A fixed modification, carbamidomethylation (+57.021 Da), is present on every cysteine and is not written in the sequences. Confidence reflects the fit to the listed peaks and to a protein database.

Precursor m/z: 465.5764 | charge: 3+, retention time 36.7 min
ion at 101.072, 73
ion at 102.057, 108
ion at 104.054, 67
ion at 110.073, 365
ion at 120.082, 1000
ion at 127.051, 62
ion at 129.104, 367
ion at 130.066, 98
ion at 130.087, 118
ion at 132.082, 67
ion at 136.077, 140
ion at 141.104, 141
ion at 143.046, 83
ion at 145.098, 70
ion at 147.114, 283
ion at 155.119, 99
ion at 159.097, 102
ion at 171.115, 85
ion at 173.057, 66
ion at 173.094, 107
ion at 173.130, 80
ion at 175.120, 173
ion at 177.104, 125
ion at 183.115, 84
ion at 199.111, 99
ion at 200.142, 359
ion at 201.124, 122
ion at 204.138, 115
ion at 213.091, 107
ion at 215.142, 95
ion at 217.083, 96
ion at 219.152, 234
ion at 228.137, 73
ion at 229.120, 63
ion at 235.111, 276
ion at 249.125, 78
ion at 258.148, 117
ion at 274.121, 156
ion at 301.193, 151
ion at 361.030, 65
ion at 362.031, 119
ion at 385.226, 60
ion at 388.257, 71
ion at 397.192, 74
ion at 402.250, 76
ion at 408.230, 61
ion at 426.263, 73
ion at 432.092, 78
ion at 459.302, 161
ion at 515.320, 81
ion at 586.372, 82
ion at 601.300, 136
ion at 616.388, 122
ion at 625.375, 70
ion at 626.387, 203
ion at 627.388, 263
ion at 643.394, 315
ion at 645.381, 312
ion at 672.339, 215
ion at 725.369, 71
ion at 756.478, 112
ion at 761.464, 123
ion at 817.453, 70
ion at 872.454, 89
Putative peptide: FVEFSIASETHK [fairly confident]
Chemical formula: C64H95N15O20 | Error: +14.0 ppm | Cleavages seen: 5 of 11 | From protein: Poly(U)-binding-splicing factor PUF60 (PUF60, Q9UHX1) | Location: 516-527 | Organism: Homo sapiens | Termini: one end was not made by the enzyme | Stretches of unproven order: F1-F4, S5-I6, S8-E9, T10-H11
Annotation: 147.114 y1, 385.226 y3, 601.300 y5, 672.339 y6, 872.454 y8, 129.104 y1-H2O, 130.087 y1-NH3, 249.125 y4-NH3++, 219.152 a2, 102.057 immonium E, 110.073 immonium H, 120.082 immonium F

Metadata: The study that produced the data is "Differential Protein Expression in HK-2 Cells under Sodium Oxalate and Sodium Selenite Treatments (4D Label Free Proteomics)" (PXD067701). Sample: Homo sapiens. Digestion was done with trypsin. Run on Q Exactive, fragmented with HCD.